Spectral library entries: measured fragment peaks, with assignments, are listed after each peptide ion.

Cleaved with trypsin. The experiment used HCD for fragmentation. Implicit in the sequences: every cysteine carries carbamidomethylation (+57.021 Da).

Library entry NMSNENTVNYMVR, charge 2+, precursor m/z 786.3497
'170.092': 68
'175.118': 57 y_1
'198.681': 39
'218.096': 49 a_2
'487.250': 38
'527.329': 40
'781.392': 41 y_6
'882.464': 49 y_7
'996.486': 63 y_8
'1196.796': 60
'1239.586': 41 y_10
'1259.671': 48
'1326.603': 100 y_11
ID confidence: 0.99

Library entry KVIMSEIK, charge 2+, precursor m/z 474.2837
'101.071': 7
'101.107': 6 a_1
'102.055': 7 immonium E
'104.053': 4 immonium M
'110.072': 9
'115.087': 6
'120.081': 6
'129.102': 100 y_1-H2O
'130.086': 18 y_1-NH3
'136.075': 14
'143.081': 7
'147.113': 25 y_1
'150.059': 9
'173.128': 11
'175.119': 6
'183.149': 12
'185.166': 4
'195.076': 3
'197.129': 5
'201.123': 4
'211.144': 7 b_2-NH3
'213.087': 4
'215.142': 4
'226.123': 3
'245.132': 6
'260.197': 20 y_2
'261.090': 5
'348.122': 5 MSE internal
'443.196': 4
'461.206': 9 IMSE internal
'465.766': 4 precursor-NH3++
'476.274': 5 y_4
'522.235': 6
'541.336': 6
'607.312': 11 y_5
'635.315': 4
'720.396': 28 y_6
'736.354': 5
'807.408': 5
'819.465': 15 y_7
ID confidence: 0.99

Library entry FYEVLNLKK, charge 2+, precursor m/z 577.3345
'120.081': 100 immonium F
'120.092': 3
'129.102': 34 y_1-H2O
'130.086': 6 y_1-NH3
'133.060': 3
'136.076': 79 immonium Y
'147.112': 11 y_1
'171.113': 3
'180.102': 4
'200.139': 3 LN-CO internal
'201.124': 7 EV-CO internal
'226.120': 5
'228.134': 11 LN internal
'229.118': 8 EV internal
'242.187': 3 LK internal
'249.160': 7
'265.117': 6 YE-CO internal
'275.208': 10 y_2
'283.144': 76 a_2
'293.113': 7 YE internal
'311.138': 16 b_2
'325.190': 3
'327.202': 8 VLN internal
'388.291': 6 y_3
'395.265': 3
'440.183': 9 b_3
'456.245': 6 EVLN internal
'502.336': 8 y_4
'536.307': 3
'569.334': 4
'572.301': 4
'615.413': 14 y_5
'616.427': 4
'685.392': 5
'714.483': 22 y_6
'825.513': 7 y_7-H2O
'843.531': 42 y_7
'877.489': 3
'922.523': 4
'1006.593': 13 y_8
ID confidence: 0.99

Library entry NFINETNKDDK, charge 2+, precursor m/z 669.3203
'147.113': 14 y_1
'152.057': 7
'160.867': 8
'217.098': 14
'234.124': 100 a_2
'262.115': 38 b_2
'267.359': 9
'356.022': 8
'375.204': 17 b_3
'590.714': 10
'619.306': 8 y_5
'702.324': 8
'720.344': 13 y_6
'849.382': 8 y_7
'879.316': 11
'921.907': 8
'943.296': 11
'946.414': 11 y_8-NH3
'963.434': 57 y_8
'1059.500': 11 y_9-NH3
'1076.516': 38 b_9
ID confidence: 0.99

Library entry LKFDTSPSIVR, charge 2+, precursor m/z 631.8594
'136.076': 4
'147.112': 7
'173.129': 14
'175.119': 12 y_1
'242.186': 19 b_2
'389.254': 9 b_3
'420.638': 5
'500.663': 5
'504.283': 6 b_4
'542.131': 4
'571.355': 18 y_5
'575.318': 16 y_10++
'658.390': 16 y_6
'759.435': 35 y_7
'874.458': 41 y_8
'875.472': 11
'1021.530': 100 y_9
'1197.297': 7
ID confidence: 0.99